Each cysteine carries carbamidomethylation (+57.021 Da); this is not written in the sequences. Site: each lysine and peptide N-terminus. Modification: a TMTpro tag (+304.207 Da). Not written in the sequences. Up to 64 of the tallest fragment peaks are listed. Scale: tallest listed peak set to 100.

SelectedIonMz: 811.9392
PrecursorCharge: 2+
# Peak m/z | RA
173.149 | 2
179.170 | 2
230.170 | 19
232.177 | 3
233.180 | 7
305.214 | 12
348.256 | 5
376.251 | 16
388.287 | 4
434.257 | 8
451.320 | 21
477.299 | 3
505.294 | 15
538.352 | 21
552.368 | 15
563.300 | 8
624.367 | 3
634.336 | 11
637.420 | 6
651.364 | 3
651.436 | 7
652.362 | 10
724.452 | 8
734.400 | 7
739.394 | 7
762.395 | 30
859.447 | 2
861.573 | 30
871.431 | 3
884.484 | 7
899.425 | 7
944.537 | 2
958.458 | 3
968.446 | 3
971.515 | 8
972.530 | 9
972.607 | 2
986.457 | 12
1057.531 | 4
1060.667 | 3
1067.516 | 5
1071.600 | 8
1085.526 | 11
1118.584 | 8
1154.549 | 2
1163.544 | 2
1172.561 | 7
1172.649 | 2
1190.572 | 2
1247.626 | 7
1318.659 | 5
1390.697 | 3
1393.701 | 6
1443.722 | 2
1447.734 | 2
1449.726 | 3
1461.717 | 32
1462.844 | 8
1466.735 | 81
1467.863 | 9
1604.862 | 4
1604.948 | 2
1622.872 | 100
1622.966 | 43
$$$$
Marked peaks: y1 (451.32) | y2 (538.35) | y3 (637.42) | y4 (724.45) | y5 (884.48) | y6 (971.52) | y7 (1118.58) | y8 (1247.63) | b1 (376.25) | b2 (505.29) | b3 (652.36) | b4 (739.39) | b5 (899.43) | b6 (986.46) | b7 (1085.53) | b8 (1172.56) | b6-18 (968.45) | b7-18 (1067.52) | b8-18 (1154.55) | a1 (348.26) | a2 (477.30) | a3 (624.37) | a5 (871.43) | a6 (958.46) | a7 (1057.53) | prec (1622.87) | tag ion (305.21)
Candidates:
* AEFSCSVSK | high
Elemental formula: C58[13C]14H117N13[15N]4O22S
Calculated mass: 1621.8631 Da
Mass error: +0.5 ppm
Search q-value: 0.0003
Protein match: Titin (TTN, A0A9F5I8Y1)
Residues: 11861-11869
Organism: Python bivittatus
Observed mass: 1621.864 Da

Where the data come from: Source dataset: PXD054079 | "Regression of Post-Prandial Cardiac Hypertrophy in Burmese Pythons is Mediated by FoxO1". Species sampled: Python bivittatus. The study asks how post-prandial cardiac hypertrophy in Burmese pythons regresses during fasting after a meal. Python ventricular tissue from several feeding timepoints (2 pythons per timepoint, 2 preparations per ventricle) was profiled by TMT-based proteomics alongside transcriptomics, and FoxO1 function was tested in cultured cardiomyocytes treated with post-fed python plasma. Conditions of this sample: material: heart ventricle tissue; mixed: pooled feeding timepoints (TMT multiplex). Protease used: trypsin. The peptides were measured on Q Exactive HF-X. Peaks come from MaxQuant's processed lists, in which most multiply charged fragments are given as 1+.